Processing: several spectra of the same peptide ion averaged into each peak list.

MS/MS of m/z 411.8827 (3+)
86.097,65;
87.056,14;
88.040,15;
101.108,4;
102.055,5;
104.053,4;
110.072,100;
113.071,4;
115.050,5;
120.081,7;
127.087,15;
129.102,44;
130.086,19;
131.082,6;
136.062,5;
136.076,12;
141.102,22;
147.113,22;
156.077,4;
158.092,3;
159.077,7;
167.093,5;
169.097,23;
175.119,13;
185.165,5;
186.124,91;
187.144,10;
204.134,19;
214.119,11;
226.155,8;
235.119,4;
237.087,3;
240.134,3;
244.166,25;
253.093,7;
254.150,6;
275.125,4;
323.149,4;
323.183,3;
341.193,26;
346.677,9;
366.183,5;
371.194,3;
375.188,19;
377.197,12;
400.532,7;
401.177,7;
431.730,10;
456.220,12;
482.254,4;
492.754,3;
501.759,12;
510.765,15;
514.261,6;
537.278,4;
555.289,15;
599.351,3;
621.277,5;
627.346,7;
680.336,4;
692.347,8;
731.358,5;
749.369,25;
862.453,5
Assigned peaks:
| m/z | ion |
|---|---|
| 147.113 | y1 |
| 204.134 | y2 |
| 341.193 | y3 |
| 456.220 | y4 |
| 555.289 | y5 |
| 692.347 | y6 |
| 346.677 | y6++ |
| 749.369 | y7 |
| 375.188 | y7++ |
| 862.453 | y8 |
| 431.730 | y8++ |
| 482.254 | y9++ |
| 510.765 | y10++ |
| 214.119 | b2 |
| 129.102 | y1-H2O |
| 130.086 | y1-NH3 |
| 323.183 | y3-H2O |
| 537.278 | y5-H2O |
| 731.358 | y7-H2O |
| 366.183 | y7-H2O++ |
| 501.759 | y10-H2O++ |
| 87.056 | a1 |
| 186.124 | a2 |
| 131.082 | internal GT-CO |
| 159.077 | internal GT |
| 253.093 | internal DH |
| 86.097 | imm L/I |
| 88.040 | imm D |
| 101.108 | imm K |
| 110.072 | imm H |
Possible identities: {"NVGTIGHVDHGK": "very high, 99%"}
Share of listed intensity explained: 70%; Backbone bonds with an ion: 10 of 11

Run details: The sample was obtained from Escherichia coli. Fragmentation by HCD.